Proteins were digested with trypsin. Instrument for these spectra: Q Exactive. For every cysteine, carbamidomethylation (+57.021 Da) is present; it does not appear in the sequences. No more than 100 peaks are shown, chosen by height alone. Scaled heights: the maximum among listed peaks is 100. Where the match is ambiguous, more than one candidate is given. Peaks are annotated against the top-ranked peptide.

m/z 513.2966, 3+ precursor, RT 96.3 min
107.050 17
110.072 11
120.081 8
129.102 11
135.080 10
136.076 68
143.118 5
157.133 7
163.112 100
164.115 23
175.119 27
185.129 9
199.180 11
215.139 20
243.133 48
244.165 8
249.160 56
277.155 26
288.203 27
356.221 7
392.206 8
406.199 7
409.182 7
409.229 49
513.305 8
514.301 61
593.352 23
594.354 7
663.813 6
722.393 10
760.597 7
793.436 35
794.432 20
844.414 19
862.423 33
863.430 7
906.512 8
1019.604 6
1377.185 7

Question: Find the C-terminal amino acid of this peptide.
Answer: It is arginine (R).

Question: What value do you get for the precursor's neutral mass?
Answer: The neutral mass is 1536.868 Da, from (m/z − 1.00728) × 3.

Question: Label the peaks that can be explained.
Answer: 175.119 y1 +R | 409.229 y3 +PH | 593.352 y5 +AL | 722.393 y6 +E | 793.436 y7 +A | 906.512 y8 +I | 1019.604 y9 +L | 277.155 b2 +LY | 392.206 y3-NH3 | 249.160 a2 | 157.133 int. IA-CO | 185.129 int. IA | 215.139 int. LE-CO | 243.133 int. LE | 356.221 int. LEL | 406.199 int. YLE | 110.072 imm(H) | 136.076 imm(Y) | 594.354 y5 isotope

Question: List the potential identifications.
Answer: LYLELIAEALPHR
Assignment confidence: secure

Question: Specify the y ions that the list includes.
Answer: y1, y3, y5, y6, y7, y8 and y9.

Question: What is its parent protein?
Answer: CheW-like domain-containing protein (MXAN_4462, Q1D3Z0), residues 117 to 129.